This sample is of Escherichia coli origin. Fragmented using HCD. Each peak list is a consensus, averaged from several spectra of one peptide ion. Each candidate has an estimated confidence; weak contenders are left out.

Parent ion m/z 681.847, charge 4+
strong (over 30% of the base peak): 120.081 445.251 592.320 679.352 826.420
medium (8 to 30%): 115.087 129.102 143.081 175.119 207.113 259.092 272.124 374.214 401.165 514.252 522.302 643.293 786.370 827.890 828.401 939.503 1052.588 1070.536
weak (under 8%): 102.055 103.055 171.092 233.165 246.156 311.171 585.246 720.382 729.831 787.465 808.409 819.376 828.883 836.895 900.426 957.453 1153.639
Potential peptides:
1. AAEELEKEGINC[Carbamidomethyl]NLTLLFSFAQAR (near certain, 99%)
Mods: carbamidomethylation on C12
Elemental formula: C119H190N32O39S
Matched intensity: 83%
Source protein: Transaldolase A (talA, P0A867)
Position in protein: 141-164
Organism: Escherichia coli
Order not shown by the fragments: K7-E8, N11-N13
Fragment matches:
102.055  E immonium
115.087  a2
120.081  F immonium
143.081  b2
175.119  y1
246.156  y2
259.092  EE internal
272.124  b3
374.214  y3
401.165  b4
445.251  y4
514.252  b5
592.320  y5
643.293  b6
679.352  y6
729.831  b13(2+)
786.370  b14(2+)
808.409  y7-H2O
826.420  y7
836.895  b15(2+)
900.426  b8
939.503  y8
957.453  b9
1052.588  y9
1070.536  b10
1153.639  y10